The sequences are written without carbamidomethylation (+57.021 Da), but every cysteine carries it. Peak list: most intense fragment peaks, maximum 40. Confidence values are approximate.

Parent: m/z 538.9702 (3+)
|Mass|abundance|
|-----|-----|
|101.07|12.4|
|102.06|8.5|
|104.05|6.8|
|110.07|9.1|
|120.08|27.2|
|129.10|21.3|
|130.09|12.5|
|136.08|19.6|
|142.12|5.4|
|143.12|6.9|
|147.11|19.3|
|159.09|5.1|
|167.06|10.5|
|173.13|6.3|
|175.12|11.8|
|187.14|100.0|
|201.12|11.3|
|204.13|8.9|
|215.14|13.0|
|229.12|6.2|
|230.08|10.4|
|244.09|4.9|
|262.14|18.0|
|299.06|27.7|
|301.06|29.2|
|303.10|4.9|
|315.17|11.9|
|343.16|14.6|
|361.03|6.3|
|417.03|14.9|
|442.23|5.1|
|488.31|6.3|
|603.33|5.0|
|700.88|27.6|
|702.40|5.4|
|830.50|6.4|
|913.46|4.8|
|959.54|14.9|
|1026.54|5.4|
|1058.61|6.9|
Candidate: TIGGDLVEKVDLIDK
Confidence: very strong, 99%
Formula: C71H123N17O25; Theoretical neutral mass: 1613.8876 Da; Intensity explained: 56%; Bonds covered: 9 of 14; Protein: Phenylalanine--tRNA ligase, mitochondrial (FARS2, O95363); Position in protein: 387-401; Observed mass: 1613.889 Da; Residues the ladder does not order: T1-I2, G3-L6
Peak identities: [(102.06, "E immonium"), (129.10, "y1-H2O"), (130.09, "y1-NH3"), (147.11, "y1"), (187.14, "a2"), (201.12, "int. DL-CO"), (215.14, "b2"), (229.12, "int. DL"), (230.08, "int. GGD"), (262.14, "y2"), (343.16, "int. IGGD"), (488.31, "y4"), (603.33, "y5"), (700.88, "y13²⁺"), (702.40, "y6"), (830.50, "y7"), (959.54, "y8"), (1058.61, "y9")]

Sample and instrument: Taxon: Homo sapiens. Experimental condition: material: kidney tissue; method: LC-MS/MS, Q Exactive HF. Digestion: trypsin. The method of fragmentation was HCD.